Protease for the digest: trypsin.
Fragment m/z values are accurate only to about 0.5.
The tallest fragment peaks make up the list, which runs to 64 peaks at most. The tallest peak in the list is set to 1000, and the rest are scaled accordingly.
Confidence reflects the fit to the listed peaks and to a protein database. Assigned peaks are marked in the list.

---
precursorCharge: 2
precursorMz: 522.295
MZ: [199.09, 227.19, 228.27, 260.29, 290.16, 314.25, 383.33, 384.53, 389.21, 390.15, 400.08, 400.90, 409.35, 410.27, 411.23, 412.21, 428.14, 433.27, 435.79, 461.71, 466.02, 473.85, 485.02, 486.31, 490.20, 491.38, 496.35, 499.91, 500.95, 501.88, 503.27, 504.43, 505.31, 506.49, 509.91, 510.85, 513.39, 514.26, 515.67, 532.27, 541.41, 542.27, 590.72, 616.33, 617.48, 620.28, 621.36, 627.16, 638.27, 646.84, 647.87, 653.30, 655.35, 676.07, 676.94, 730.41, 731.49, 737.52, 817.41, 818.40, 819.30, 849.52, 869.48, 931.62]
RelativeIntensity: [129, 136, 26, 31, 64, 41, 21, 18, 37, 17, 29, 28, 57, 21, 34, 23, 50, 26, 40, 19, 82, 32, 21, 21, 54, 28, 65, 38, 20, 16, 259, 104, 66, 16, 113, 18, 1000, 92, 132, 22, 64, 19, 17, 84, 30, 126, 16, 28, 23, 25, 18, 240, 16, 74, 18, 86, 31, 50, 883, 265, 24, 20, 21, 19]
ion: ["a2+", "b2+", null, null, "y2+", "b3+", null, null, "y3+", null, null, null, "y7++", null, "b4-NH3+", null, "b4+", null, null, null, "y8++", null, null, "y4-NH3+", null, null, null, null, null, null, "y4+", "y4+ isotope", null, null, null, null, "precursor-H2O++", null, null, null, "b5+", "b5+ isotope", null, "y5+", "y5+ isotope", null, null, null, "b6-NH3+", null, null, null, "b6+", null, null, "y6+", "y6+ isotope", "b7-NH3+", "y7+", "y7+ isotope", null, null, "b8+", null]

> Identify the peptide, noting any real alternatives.
LLSNLNVDR (99%)

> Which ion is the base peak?
m/z 513.39 is precursor-H2O++: the whole peptide after loss of water.

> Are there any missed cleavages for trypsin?
The peptide contains none.